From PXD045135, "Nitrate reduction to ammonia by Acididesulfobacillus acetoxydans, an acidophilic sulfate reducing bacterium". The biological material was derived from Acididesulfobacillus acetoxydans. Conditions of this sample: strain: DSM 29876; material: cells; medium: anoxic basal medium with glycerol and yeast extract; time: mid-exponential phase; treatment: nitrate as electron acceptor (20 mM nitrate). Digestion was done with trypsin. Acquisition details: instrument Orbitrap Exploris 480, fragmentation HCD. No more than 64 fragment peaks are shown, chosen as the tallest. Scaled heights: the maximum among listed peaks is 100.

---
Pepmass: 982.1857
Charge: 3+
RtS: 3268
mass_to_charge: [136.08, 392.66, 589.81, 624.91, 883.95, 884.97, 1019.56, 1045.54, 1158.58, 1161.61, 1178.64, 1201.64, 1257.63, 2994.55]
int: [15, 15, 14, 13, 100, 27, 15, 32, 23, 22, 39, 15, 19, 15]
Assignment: HRLGEDFPLLPPGEANGVLSEVEEAIR, probability 60%
Precursor neutral mass: 2943.535 Da
Peak labels:
  589.81 b10++
  883.95 y17++
  1045.54 y9
  1161.61 b10-NH3
  1178.64 b10
  1201.64 y11